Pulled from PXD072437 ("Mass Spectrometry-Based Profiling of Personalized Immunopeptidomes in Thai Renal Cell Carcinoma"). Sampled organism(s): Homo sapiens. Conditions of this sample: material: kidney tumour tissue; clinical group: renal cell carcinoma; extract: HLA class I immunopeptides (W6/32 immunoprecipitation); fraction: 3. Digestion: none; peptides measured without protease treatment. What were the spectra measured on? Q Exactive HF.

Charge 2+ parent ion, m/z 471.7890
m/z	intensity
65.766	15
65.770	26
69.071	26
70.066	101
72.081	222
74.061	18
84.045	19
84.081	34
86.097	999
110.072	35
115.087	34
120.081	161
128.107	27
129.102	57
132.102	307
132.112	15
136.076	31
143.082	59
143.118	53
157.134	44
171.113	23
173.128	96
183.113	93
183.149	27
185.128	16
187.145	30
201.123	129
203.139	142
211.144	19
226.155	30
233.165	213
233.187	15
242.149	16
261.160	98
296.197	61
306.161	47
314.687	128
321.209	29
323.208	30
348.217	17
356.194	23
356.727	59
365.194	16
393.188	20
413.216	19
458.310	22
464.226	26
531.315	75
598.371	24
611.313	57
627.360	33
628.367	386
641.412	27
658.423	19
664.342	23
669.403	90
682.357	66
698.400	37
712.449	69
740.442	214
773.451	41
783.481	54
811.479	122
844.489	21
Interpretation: LQRSLAAAL
Est. probability: 0.90
Not ruled out: ALREKAAAL (0.05)
Modifications: none
Explained intensity: 41%
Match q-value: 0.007
Protein match: Tumor necrosis factor receptor type 1-associated DEATH domain protein (TRADD, Q15628)
Residues: 99-107
Protein's organism: Homo sapiens
Measured neutral mass: 941.563 Da
Marked peaks for the first candidate: 84.045 [immonium Q-NH3], 86.097 [immonium L/I], 132.102 [y1], 185.128 [y2-H2O], 203.139 [y2], 242.149 [b2], 598.371 [b5], 641.412 [a6], 669.403 [b6], 712.449 [a7], 740.442 [b7], 783.481 [a8], 811.479 [b8]